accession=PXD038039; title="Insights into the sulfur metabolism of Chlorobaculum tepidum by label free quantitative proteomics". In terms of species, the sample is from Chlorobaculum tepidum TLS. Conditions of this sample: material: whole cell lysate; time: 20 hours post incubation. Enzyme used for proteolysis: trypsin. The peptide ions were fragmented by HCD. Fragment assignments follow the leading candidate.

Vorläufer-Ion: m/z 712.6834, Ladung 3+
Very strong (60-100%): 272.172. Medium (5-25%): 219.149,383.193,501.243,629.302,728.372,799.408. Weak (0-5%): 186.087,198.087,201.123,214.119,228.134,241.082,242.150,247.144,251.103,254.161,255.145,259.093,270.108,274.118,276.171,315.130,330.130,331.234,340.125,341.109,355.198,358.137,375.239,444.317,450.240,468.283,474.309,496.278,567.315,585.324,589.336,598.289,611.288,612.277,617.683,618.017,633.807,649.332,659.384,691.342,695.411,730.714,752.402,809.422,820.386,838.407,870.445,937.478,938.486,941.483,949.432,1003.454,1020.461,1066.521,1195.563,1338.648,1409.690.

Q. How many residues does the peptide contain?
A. 20 residues.

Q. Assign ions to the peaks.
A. {"272.17": "y2", "501.24": "y5", "629.30": "y6", "728.37": "y7", "799.41": "y8", "870.45": "y9", "941.48": "y10", "247.14": "b2", "375.24": "b3", "474.31": "b4", "589.34": "b5", "752.40": "b6", "809.42": "b7", "937.48": "b8", "1066.52": "b9", "1195.56": "b10", "598.29": "b10^2+", "633.81": "b11^2+", "254.16": "y2-H2O", "255.15": "y2-NH3", "611.29": "y6-H2O", "612.28": "y6-NH3", "838.41": "b16-NH3^2+", "219.15": "a2", "186.09": "internal-GQ", "214.12": "internal-AAA", "228.13": "internal-VQ", "241.08": "internal-EE-H2O", "242.15": "internal-AAV", "259.09": "internal-EE", "270.11": "internal-GDP", "276.17": "internal-FK", "315.13": "internal-GQE", "330.13": "internal-EEA", "358.14": "internal-QGGD"}

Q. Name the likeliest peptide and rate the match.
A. VFKVDYGQEEAAAVQGGDPR, almost certain, 99%

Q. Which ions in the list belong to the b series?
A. b2, b3, b4, b5, b6, b7, b8, b9, b10 and b11.

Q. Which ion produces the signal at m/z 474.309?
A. Peak m/z 474.309 -> b4: the first 4 residues (VFKV), charge 1+.